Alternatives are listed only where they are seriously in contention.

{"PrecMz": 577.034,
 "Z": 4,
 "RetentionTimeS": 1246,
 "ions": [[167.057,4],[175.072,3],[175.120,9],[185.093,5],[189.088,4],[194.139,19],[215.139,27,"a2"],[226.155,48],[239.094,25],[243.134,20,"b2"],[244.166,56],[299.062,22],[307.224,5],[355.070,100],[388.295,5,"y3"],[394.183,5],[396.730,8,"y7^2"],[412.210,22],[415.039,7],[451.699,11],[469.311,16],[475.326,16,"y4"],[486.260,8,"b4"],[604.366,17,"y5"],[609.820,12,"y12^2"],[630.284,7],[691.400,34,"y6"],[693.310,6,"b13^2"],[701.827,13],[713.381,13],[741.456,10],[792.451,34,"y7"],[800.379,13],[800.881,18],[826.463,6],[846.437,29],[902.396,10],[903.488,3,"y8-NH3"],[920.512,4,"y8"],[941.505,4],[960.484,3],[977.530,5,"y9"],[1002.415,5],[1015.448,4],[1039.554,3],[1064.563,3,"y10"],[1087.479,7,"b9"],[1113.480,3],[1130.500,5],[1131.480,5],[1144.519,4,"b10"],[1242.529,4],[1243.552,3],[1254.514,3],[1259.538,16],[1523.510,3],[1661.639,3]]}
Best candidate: IEKDEKNDDGPSGQTSESLKK - very high
Modified residues: none
Monoisotopic mass: 2304.1081 Da
Cleavages seen: 12 of 20
Protein match: SAFB-like transcription modulator (Sltm, Q8CH25)
Position in protein: 521-541
Species: Mus musculus

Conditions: This one is from Mus musculus. Conditions of this sample: material: nuclear extract; extract: GFP-trap immunoprecipitate. Proteins were proteolysed with trypsin. Fragmentation by HCD; spectra measured on Q Exactive HF-X.